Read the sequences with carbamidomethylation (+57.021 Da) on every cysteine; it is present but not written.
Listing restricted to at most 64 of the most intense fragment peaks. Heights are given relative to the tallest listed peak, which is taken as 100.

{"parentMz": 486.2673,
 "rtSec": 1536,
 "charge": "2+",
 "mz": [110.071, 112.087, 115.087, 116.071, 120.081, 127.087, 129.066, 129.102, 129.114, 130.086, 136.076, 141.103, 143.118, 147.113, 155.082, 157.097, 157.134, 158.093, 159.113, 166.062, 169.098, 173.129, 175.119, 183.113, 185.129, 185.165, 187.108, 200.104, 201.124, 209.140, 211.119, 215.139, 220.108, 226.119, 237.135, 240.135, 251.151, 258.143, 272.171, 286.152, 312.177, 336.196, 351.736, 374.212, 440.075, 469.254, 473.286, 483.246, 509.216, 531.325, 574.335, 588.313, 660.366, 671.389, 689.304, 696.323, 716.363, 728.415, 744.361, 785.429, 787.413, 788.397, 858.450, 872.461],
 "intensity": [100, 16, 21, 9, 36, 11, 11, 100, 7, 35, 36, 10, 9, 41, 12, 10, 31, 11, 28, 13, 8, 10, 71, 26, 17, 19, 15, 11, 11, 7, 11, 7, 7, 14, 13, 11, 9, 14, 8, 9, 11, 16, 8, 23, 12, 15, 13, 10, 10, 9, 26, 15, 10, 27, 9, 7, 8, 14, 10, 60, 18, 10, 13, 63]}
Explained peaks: 175.119 -> y1, 374.212 -> y3, 574.335 -> y5, 671.389 -> y6, 336.196 -> y6(2+), 728.415 -> y7, 785.429 -> y8, 872.461 -> y9, 187.108 -> b2, 158.093 -> y1-NH3, 286.152 -> y2-NH3, 169.098 -> b2-H2O, 226.119 -> b3-H2O, 159.113 -> a2, 112.087 -> immonium R-NH3, 129.114 -> immonium R
Potential peptides:
- VSGGPSLAQR - almost certain, 99%
Molecular formula: C40H70N14O14; Calculated monoisotopic mass: 970.5196 Da; Explained intensity: 32%; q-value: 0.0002; Protein: Eukaryotic translation initiation factor 3 subunit L (EIF3L, G1SED9); Species: Oryctolagus cuniculus; Stretches of unproven order: S6-L7, A8-Q9

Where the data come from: Sample from Oryctolagus cuniculus. Digest: trypsin. The instrument was Orbitrap Exploris 240.